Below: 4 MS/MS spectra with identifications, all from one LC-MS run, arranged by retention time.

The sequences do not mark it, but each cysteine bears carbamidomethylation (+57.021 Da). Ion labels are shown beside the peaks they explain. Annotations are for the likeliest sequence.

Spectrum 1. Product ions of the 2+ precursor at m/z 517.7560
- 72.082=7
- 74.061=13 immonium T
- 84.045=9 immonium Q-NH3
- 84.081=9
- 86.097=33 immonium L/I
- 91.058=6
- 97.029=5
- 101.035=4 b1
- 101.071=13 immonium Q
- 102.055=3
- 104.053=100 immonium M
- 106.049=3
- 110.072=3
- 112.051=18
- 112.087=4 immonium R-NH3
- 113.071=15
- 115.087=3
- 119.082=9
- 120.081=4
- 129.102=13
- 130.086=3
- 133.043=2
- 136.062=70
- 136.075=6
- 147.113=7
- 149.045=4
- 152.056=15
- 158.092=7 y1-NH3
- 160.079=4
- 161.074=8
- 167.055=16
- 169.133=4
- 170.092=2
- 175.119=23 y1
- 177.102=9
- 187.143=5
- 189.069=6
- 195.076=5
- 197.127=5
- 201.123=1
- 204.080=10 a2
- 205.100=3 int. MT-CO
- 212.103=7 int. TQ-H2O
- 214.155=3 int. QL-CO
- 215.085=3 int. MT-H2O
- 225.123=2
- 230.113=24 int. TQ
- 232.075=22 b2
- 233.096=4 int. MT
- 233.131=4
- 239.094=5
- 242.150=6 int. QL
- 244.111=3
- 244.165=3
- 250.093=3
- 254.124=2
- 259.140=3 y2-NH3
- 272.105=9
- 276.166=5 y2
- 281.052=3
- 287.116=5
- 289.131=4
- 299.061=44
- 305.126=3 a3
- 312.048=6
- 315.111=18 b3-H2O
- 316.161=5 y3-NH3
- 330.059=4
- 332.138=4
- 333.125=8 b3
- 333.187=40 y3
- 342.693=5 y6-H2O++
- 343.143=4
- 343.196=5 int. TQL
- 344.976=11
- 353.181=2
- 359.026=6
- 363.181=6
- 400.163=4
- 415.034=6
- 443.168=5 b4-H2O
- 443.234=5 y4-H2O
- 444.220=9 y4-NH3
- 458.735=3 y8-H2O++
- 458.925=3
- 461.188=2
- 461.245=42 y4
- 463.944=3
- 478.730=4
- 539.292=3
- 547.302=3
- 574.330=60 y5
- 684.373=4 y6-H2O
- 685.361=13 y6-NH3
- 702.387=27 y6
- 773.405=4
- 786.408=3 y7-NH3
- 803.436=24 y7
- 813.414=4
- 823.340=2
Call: [+43.0058]-GMTQLQGTR
Probability: 0.99

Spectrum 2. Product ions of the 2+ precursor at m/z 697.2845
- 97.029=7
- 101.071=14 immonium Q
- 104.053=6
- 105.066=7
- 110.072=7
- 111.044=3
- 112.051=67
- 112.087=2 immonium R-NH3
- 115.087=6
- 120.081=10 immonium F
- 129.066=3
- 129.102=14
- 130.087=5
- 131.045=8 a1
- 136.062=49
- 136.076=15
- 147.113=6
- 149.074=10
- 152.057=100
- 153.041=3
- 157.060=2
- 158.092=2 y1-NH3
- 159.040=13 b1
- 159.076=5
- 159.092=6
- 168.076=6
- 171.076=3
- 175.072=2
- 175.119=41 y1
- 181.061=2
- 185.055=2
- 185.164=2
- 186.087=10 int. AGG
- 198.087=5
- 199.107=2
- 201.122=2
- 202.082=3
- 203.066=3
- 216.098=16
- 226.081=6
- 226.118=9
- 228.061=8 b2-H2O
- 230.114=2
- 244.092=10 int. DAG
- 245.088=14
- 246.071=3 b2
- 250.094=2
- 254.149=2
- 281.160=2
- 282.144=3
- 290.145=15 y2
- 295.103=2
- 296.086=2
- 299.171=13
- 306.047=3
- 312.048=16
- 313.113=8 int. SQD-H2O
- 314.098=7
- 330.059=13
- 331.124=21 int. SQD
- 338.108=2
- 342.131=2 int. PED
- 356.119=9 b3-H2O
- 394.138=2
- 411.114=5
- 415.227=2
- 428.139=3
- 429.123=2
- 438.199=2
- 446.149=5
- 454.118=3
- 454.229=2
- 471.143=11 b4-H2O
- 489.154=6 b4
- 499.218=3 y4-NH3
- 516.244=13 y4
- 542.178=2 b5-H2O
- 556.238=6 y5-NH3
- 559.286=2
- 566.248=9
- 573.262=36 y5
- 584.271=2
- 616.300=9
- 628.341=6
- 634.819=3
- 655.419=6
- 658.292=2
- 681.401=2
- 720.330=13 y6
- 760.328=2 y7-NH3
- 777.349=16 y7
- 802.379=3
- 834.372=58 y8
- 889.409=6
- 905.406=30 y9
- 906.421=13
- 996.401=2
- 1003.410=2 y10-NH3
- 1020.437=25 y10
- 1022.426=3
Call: [+43.0058]-DSQDAGGFGPEDR
Probability: 0.99

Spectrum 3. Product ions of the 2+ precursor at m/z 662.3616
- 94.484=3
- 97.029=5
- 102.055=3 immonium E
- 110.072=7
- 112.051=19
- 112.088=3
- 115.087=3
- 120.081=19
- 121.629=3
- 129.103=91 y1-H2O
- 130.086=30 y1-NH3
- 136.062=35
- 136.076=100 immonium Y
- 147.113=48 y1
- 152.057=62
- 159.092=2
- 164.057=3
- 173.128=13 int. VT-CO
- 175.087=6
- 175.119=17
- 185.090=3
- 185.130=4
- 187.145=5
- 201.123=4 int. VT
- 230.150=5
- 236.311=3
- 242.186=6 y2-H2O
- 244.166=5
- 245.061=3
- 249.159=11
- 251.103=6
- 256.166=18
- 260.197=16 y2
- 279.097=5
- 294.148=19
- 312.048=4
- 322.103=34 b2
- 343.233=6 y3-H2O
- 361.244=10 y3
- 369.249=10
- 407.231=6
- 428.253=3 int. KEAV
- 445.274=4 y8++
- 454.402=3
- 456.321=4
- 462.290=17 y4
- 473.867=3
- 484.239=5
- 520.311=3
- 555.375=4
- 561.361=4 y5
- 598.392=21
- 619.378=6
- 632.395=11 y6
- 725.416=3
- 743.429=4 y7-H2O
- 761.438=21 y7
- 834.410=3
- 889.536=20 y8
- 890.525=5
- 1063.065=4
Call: [+43.0058]-DYLKEAVTTLK
Probability: 0.99

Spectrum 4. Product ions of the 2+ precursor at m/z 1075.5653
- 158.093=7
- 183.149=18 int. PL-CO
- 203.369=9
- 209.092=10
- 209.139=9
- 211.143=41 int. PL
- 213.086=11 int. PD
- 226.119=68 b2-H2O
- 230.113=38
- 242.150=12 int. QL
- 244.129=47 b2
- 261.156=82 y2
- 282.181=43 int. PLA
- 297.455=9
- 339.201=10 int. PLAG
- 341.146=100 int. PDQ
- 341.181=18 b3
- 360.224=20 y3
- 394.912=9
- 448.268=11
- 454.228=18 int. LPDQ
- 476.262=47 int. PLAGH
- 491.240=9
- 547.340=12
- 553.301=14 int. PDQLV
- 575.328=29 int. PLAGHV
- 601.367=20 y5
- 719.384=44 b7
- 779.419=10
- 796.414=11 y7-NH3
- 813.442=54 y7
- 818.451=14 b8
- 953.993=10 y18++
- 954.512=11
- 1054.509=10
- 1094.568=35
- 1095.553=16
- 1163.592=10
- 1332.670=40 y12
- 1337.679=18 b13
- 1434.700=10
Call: [+43.0058]-TVPLAGHVGFDSLPDQLVNK
Probability: 0.90

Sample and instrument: The material is from Homo sapiens. Experimental condition: material: lung tissue; clinical group: lung squamous cell carcinoma tumor; method: label-free LC-MS/MS, Q Exactive, basic reversed-phase fractionation; fraction: bRPLC fraction 05. Cleavage enzyme: trypsin. Fragmentation was done with HCD.